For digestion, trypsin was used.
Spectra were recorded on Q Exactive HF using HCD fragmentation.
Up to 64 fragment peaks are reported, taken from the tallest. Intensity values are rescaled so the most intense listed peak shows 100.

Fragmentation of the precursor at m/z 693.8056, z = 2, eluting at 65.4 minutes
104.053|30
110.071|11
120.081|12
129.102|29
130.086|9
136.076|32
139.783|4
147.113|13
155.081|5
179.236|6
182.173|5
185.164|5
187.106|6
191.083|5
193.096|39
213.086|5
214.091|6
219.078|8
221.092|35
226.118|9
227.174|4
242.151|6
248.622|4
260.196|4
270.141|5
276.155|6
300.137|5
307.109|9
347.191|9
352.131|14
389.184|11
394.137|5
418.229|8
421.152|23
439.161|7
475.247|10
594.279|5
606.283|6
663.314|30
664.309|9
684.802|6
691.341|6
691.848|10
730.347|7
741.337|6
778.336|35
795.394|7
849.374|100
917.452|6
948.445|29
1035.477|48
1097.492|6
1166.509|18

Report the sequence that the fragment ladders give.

The precursor m/z of 693.8056 at charge 2+ translates to a neutral mass of 1385.597 Da.

y series, read from the C-terminus, beginning at water plus a proton (19.018):
y1 147.113: +128.095 = K
y2 276.155: +129.042 = E
y3 347.191: +71.036 = A
y4 418.229: +71.038 = A
y5 475.247: +57.018 = G
y6 606.283: +131.036 = M
y7 663.314: +57.031 = G
y8 778.336: +115.022 = D
y9 849.374: +71.038 = A
y10 948.445: +99.071 = V
y11 1035.477: +87.032 = S
y12 1166.509: +131.032 = M
From the last y ion to the whole peptide (MH+): 220.09 = tentatively G + Y, order unknown

b ions, from the N-terminus, starting at a proton (1.007):
b2 221.092: +220.085 = tentatively G + Y, order unknown
b3 352.131: +131.039 = M
b4 439.161: +87.030 = S

What the steps support is <220.085>MSVADGMGAAEK; they leave the rest open.

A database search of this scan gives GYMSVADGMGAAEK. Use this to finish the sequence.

GY accounts for the 220.085 gap (calc. 220.085).
Whole peptide: calculated 1385.596 Da, measured 1385.597.

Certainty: 0.99
Annotation: 849.374 = y9; 1035.477 = y11; 193.096 = a2; 778.336 = y8; 221.092 = b2; 136.076 = imm(Y); 104.053 = imm(M); 663.314 = y7; 129.102 = y1-H2O; 948.445 = y10; 421.152 = b4-H2O; 1166.509 = y12; 352.131 = b3; 147.113 = y1; 389.184 = MSVA internal; 475.247 = y5; 347.191 = y3; 130.086 = y1-NH3; 219.078 = MS internal; 418.229 = y4; 439.161 = b4; 276.155 = y2; 187.106 = SV internal; 684.802 = parent-H2O++; 606.283 = y6; 191.083 = MS-CO internal